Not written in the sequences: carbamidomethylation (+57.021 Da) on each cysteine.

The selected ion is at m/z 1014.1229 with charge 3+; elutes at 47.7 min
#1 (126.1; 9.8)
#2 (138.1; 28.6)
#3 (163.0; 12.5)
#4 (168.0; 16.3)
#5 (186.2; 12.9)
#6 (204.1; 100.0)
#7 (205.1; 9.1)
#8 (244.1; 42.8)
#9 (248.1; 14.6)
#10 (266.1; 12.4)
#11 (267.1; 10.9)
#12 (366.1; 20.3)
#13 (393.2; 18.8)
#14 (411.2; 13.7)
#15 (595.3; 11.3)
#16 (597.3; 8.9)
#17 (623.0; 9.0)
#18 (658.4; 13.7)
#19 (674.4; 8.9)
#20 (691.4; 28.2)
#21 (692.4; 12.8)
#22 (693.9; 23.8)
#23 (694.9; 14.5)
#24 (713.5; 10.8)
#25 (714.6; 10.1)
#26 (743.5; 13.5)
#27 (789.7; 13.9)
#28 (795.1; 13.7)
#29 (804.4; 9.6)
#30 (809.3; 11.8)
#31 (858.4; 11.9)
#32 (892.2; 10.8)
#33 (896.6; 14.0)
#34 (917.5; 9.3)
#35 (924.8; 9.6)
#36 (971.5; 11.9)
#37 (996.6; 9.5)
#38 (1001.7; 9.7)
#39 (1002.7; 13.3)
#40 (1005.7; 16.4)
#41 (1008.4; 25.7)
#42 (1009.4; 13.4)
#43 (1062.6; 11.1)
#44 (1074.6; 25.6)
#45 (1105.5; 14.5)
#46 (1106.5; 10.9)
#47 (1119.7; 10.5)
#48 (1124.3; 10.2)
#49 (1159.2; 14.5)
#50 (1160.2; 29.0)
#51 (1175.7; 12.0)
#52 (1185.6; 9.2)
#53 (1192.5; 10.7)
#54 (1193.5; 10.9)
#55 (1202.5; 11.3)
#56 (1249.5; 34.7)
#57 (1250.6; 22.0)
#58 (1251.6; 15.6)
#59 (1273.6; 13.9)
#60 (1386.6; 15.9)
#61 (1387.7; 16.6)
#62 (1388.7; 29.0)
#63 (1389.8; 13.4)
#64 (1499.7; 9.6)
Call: HQ(+0.98)EAQEACSSQ(+0.98)GLILHGSGMLLPCGSDR, 50% or HQEAQ(+0.98)EACSSQ(+0.98)GLILHGSGMLLPCGSDR, 45%
From protein: Amyloid beta precursor like protein 1 (APLP1, P51693)
Position in protein: 174-201
Protein's organism: Homo sapiens
Neutral mass: 3039.347 Da
Matched peaks (top candidate): y6 691.4 | y7 804.4 | y8 917.5 | y10 1105.5 | y11 1192.5 | y12 1249.5 | y13 1386.6 | y13^2+ 693.9 | y14 1499.7 | y17^2+ 892.2 | y22^2+ 1159.2 | y26^2+ 1387.7 | b5 595.3 | b7 795.1 | b12^2+ 658.4 | b16^2+ 896.6 | b17^2+ 924.8 | b20^2+ 1062.6 | b22^2+ 1175.7 | precursor-H2O^3+ 1008.4 | y6 isotope 692.4 | y10 isotope 1106.5 | y12 isotope 1250.6

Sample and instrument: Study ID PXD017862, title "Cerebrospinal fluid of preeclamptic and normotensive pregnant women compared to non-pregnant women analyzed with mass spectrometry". The sample derives from Homo sapiens. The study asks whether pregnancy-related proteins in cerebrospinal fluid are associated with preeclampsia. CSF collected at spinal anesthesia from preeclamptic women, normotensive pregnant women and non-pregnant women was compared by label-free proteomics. Conditions of this sample: material: cerebrospinal fluid. The sample was digested using trypsin. Acquisition: HCD on Orbitrap Fusion Lumos. Low-resolution MS/MS; allow 0.5 m/z on fragment masses.